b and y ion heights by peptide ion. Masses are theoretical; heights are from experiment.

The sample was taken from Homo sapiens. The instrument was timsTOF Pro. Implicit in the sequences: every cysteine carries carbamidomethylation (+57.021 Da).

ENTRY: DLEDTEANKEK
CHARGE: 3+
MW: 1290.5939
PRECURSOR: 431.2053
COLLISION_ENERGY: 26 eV
- 404.250(100) <y3>
- 518.293(31) <y4>
- 532.249(57) <y9^2>
- 589.330(64) <y5>
- 718.373(27) <y6>
- 819.421(37) <y7>

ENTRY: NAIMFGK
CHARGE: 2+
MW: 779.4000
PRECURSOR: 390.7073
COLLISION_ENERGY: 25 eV
- 299.171(30) <b3>
- 351.203(40) <y3>
- 482.243(100) <y4>
- 595.327(32) <y5>
- 666.364(32) <y6>

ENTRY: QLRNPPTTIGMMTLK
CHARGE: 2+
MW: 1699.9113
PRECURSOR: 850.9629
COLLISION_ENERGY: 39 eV
- 361.245(64) <y3>
- 492.285(88) <y4>
- 512.294(78) <b4>
- 680.347(75) <y6>
- 807.447(73) <b7>
- 1021.579(90) <b9>
- 1092.579(31) <y10>
- 1189.632(54) <y11>
- 1209.641(100) <b11>
- 1340.681(70) <b12>

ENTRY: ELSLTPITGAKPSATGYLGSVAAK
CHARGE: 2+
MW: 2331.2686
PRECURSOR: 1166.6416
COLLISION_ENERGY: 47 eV
- 330.166(46) <b3>
- 388.255(37) <y4>
- 443.250(31) <b4>
- 532.309(26) <y6>
- 544.298(100) <b5>
- 641.350(54) <b6>
- 754.435(24) <b7>
- 983.541(35) <b10>
- 1111.636(23) <b11>
- 1124.595(12) <y12>
- 1221.647(40) <y13>
- 1691.933(6) <y18>

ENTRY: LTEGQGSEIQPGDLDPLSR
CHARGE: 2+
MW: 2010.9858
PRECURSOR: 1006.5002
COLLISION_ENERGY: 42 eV
- 262.151(47) <y2>
- 472.288(100) <y4>
- 529.262(62) <b5>
- 586.283(62) <b6>
- 587.315(49) <y5>
- 700.399(23) <y6>
- 802.358(64) <b8>
- 815.426(40) <y7>
- 872.447(40) <y8>
- 915.442(27) <b9>
- 969.500(61) <y9>
- 1043.500(37) <b10>
- 1097.559(39) <y10>
- 1210.643(37) <y11>
- 1339.685(6) <y12>
- 1483.739(31) <y14>

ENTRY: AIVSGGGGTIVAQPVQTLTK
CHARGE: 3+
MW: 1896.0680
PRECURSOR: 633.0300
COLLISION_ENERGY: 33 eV
- 485.272(100) <b6>
- 700.362(98) <b9>
- 786.472(46) <y7>
- 914.531(27) <y8>
- 983.552(12) <b12>
- 985.568(66) <y9>
- 1084.636(52) <y10>

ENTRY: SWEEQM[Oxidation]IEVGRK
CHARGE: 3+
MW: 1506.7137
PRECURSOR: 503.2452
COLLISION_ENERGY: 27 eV
- 360.235(32) <y3>
- 459.304(63) <y4>
- 488.766(85) <y8^2>
- 553.287(100) <y9^2>
- 588.346(37) <y5>
- 617.808(60) <y10^2>
- 701.430(46) <y6>
- 848.466(81) <y7>

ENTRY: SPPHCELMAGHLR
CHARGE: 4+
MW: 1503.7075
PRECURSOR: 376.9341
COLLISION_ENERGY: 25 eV
- 288.203(30) <y2>
- 342.684(66) <y6^2>
- 419.204(66) <b4>
- 425.262(45) <y3>
- 482.283(100) <y4>
- 553.320(47) <y5>
- 684.361(56) <y6>
- 797.445(26) <y7>

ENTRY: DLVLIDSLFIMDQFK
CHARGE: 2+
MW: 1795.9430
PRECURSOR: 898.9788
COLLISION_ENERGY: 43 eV
- 229.118(100) <b2>
- 328.187(86) <b3>
- 441.271(42) <b4>
- 537.267(70) <y4>
- 554.355(53) <b5>
- 668.307(68) <y5>
- 781.391(39) <y6>
- 1243.603(43) <y10>

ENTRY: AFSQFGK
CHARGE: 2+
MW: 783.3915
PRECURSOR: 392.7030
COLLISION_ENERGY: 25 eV
- 204.134(53) <y2>
- 351.203(71) <y3>
- 479.261(30) <y4>
- 566.293(100) <y5>
- 713.362(28) <y6>

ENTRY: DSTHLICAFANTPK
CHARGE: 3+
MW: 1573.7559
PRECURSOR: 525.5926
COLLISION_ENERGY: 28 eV
- 221.090(5) <b4^2>
- 244.166(35) <y2>
- 414.189(28) <b7^2>
- 441.173(100) <b4>
- 449.708(38) <b8^2>
- 459.256(43) <y4>
- 530.293(58) <y5>
- 554.257(24) <b5>
- 667.341(24) <b6>
- 677.362(71) <y6>
- 748.399(21) <y7>
- 827.372(32) <b7>
- 898.409(41) <b8>
- 908.429(24) <y8>
- 1021.514(13) <y9>
- 1134.598(27) <y10>

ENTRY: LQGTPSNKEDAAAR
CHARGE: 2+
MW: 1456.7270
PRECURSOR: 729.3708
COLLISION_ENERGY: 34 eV
- 242.150(8) <b2>
- 299.171(60) <b3>
- 317.193(43) <y3>
- 388.230(100) <y4>
- 400.219(59) <b4>
- 503.257(72) <y5>
- 632.300(51) <y6>
- 760.395(17) <y7>
- 874.438(65) <y8>
- 961.470(61) <y9>
- 1058.522(59) <y10>
- 1070.511(26) <b10>
- 1216.592(31) <y12>

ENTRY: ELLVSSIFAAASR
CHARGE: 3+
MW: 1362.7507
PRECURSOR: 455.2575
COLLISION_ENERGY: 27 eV
- 262.151(75) <y2>
- 356.218(15) <b3>
- 404.225(56) <y4>
- 455.286(24) <b4>
- 475.262(41) <y5>
- 542.318(7) <b5>
- 622.331(100) <y6>
- 822.447(55) <y8>

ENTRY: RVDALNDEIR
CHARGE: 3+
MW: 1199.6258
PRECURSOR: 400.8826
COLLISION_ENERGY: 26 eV
- 256.177(42) <b2>
- 288.203(29) <y2>
- 371.204(100) <b3>
- 417.246(93) <y3>
- 442.241(80) <b4>
- 555.325(48) <b5>
- 646.315(62) <y5>
- 669.368(26) <b6>